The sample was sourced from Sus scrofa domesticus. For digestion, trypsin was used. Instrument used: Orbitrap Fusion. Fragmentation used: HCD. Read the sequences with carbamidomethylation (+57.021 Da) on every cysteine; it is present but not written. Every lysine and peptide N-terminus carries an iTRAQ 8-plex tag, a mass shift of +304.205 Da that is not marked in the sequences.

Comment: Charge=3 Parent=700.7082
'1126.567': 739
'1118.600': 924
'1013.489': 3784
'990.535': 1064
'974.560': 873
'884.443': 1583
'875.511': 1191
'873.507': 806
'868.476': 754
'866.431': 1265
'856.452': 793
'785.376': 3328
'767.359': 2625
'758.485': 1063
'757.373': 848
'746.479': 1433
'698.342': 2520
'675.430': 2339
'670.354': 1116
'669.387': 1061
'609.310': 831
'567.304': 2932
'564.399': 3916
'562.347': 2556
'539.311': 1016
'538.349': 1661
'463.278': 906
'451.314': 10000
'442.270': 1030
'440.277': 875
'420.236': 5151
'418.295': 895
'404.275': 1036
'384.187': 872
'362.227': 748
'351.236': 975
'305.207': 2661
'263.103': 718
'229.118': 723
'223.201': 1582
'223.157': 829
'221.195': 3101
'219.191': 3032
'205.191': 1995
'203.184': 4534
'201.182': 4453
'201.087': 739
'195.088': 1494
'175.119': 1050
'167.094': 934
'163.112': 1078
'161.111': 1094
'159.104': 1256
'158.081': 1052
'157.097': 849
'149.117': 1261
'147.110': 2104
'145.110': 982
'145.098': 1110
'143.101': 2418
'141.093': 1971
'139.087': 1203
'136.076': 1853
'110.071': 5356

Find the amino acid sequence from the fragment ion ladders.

Given a precursor m/z of 700.7082 and a charge of 3+, the neutral mass equals 2099.103 Da.

y series, read from the C-terminus, starting from water plus a proton (19.018):
y1 451.314: +432.296 = K(+304.21)
y2 564.399: +113.085 = L/I
y4 758.485: +194.086 = a gap that could be G + H, or P + P
y5 873.507: +115.022 = D
y6 974.560: +101.053 = T
Remaining mass between the last y ion and MH+: 1125.55 = a stretch of undetermined residues

Reading from the N-terminal end, the b series starts at a proton (1.007):
b1 420.236: +419.229 = D with the terminal +304.21
b2 567.304: +147.068 = F
b3 698.342: +131.038 = M
b4 785.376: +87.034 = S
b5 884.443: +99.067 = V
b6 1013.489: +129.046 = E
b7 1126.567: +113.078 = L/I

Result: DFMSVELTD[194.086]LK, incomplete where a mass is shown. Each L may be isoleucine.

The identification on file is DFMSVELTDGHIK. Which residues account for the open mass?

GH weighs 194.080, for the gap of 194.086.
Peptide mass: 2099.118 Da (calculated).

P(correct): 0.99
Labelled peaks:
451.314: y(1)
110.071: immonium H
420.236: b(1)
564.399: y(2)
1013.489: b(6)
785.376: b(4)
567.304: b(2)
767.359: b(4)-H2O
698.342: b(3)
884.443: b(5)
195.088: int. GH
866.431: b(5)-H2O
670.354: a(3)
758.485: y(4)
539.311: a(2)
351.236: y(3)^2
167.094: int. GH-CO
974.560: y(6)
873.507: y(5)
856.452: a(5)
1126.567: b(7)
229.118: int. VE